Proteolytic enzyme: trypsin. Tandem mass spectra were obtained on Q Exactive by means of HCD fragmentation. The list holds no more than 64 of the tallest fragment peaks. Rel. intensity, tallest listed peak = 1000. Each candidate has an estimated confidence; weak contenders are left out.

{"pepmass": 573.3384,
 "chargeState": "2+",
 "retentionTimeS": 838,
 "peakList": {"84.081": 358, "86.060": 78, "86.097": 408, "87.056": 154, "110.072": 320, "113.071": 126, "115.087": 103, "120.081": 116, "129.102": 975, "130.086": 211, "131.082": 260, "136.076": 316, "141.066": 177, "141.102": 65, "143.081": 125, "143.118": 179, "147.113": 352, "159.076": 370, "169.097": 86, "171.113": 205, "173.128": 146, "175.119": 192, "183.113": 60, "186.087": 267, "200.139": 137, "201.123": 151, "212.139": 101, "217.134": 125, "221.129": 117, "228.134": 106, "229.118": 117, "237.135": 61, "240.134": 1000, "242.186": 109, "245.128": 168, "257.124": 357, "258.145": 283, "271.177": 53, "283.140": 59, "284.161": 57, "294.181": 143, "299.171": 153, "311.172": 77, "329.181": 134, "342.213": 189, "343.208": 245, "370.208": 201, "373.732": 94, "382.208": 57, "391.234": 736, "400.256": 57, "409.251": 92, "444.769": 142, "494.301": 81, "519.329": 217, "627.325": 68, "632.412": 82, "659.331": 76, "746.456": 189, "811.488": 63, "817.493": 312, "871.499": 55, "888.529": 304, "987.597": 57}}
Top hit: GTVAANIKPFK (low, 50%) / GTVAANLKPFK (low, 50%)
I/L variants: identical fragment masses.
Precursor neutral mass: 1144.662 Da
Ions assigned (top candidate):
84.081,K-NH3 immonium
86.097,L/I immonium
87.056,N immonium
115.087,internal AA-CO
120.081,F immonium
129.102,y1-H2O+
130.086,y1-NH3+
131.082,a2+
141.066,b2-H2O+
143.081,internal AA
143.118,internal VA-CO
147.113,y1+
159.076,b2+
171.113,internal VA
173.128,internal TV-CO
183.113,internal TV-H2O
186.087,internal AN
200.139,internal NI-CO
201.123,internal TV
217.134,internal PF-CO
228.134,internal NI
240.134,b3-H2O+
242.186,internal IK
245.128,internal PF
257.124,internal AAN
258.145,b3+
294.181,y2+
299.171,internal ANI
311.172,b4-H2O+
329.181,b4+
370.208,internal AANI
373.732,y6++
382.208,b5-H2O+
391.234,y3+
409.251,y7++
444.769,y8++
494.301,y9++
519.329,y4+
632.412,y5+
746.456,y6+
817.493,y7+
871.499,y8-NH3+
888.529,y8+
987.597,y9+